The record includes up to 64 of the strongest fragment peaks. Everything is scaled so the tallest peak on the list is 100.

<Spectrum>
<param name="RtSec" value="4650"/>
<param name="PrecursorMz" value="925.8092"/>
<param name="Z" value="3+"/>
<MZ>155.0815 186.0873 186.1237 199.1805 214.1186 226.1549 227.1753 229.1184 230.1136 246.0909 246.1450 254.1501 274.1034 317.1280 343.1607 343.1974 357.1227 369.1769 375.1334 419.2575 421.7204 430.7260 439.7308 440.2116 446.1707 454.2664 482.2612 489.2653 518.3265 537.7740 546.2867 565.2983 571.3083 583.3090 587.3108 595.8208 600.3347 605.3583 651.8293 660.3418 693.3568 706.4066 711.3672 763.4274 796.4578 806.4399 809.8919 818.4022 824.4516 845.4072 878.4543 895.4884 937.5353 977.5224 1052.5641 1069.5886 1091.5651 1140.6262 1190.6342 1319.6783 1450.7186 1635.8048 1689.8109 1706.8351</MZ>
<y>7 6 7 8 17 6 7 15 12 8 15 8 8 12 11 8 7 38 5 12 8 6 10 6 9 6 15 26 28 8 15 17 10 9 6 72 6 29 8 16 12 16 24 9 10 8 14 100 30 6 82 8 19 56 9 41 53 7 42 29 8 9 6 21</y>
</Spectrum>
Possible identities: {"[TMTpro]-NVSTGDVNVEMNAAPGVDLTQLLN": "confident"}
Modified residues: a TMTpro tag on the N-terminus
Chemical formula: C111[13C]7H196N30[15N]2O42S
Precursor error: -0.8 ppm
Intensity explained: 61%
Bond coverage: 14 of 23
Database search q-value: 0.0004
Neutral mass: 2774.406 Da
Cleavage: one end was not made by the enzyme
Order not shown by the fragments: N12-A13, P15-L22, L23-N24
Identified fragments:
246.1450  y2
1069.5886  y10
1140.6262  y11
419.2575  b1
518.3265  b2
605.3583  b3
706.4066  b4
763.4274  b5
878.4543  b6
977.5224  b7
1091.5651  b8
1190.6342  b9
1319.6783  b10
1450.7186  b11
1635.8048  b13
1706.8351  b14
229.1184  y2-NH3
571.3083  y5-NH3
1052.5641  y10-NH3
1689.8109  b14-NH3
155.0815  internal-PG
186.0873  internal-NA
186.1237  internal-VN-CO
199.1805  internal-LL-CO
214.1186  internal-VN
227.1753  internal-LL
230.1136  internal-TQ
246.0909  internal-MN
254.1501  internal-PGV
274.1034  internal-TGD
317.1280  internal-MNA
343.1607  internal-NVE
343.1974  internal-LTQ
357.1227  internal-EMN-H2O
369.1769  internal-PGVD
375.1334  internal-EMN
446.1707  internal-EMNA
482.2612  internal-PGVDL
583.3090  internal-PGVDLT

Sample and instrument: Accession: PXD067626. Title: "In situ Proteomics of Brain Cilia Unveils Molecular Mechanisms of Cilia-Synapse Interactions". Origin (species): Mus musculus. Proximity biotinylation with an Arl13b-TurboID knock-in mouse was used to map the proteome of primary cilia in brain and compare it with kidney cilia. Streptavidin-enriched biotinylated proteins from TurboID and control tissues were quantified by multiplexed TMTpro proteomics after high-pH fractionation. Streptavidin bead enrichment of biotinylated proteins, on-bead trypsin digestion, TMTpro labelling, pooling, high-pH reversed-phase fractionation (6 or 12 fractions); nanoLC on Accucore C18 with FAIMS on Orbitrap Exploris 480 or Ascend, HCD MS2. Sample conditions: extract: streptavidin-enriched biotinylated proteins. Digestion protease: trypsin. MS2 fragmentation method: HCD.